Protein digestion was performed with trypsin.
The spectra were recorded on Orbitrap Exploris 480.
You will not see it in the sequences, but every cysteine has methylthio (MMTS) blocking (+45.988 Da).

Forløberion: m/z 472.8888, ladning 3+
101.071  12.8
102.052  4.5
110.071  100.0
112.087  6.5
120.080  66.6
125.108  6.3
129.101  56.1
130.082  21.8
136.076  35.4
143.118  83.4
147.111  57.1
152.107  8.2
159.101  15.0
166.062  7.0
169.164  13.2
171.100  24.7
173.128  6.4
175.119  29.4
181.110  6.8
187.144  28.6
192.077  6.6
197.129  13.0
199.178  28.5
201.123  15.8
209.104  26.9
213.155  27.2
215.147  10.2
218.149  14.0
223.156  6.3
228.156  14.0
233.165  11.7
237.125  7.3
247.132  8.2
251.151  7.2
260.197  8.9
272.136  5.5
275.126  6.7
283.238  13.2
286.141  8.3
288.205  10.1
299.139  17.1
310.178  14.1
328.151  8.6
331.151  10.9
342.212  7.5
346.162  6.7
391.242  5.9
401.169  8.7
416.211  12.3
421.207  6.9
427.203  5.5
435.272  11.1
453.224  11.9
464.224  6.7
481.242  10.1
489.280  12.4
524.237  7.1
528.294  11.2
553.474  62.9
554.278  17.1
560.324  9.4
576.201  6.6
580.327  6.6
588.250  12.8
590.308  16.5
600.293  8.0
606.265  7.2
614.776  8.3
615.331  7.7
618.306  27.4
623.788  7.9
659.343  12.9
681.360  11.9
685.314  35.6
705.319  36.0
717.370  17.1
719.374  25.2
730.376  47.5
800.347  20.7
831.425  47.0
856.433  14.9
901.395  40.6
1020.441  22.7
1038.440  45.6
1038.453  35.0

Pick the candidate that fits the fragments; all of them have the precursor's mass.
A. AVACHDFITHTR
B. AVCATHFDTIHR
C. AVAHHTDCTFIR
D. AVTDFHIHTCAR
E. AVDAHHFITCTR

Best fit: C

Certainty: 99%
Fragment annotation: 110.07 = imm H | 112.09 = imm R-NH3 | 120.08 = imm F | 143.12 = a2+ | 175.12 = y1+ | 288.21 = y2+ | 346.16 = int. AHH | 435.27 = y3+ | 588.25 = y9++ | 614.78 = y10-H2O++ | 623.79 = y10++ | 685.31 = y5+ | 800.35 = y6+ | 901.40 = y7+ | 1020.44 = y8-H2O+ | 1038.45 = y8+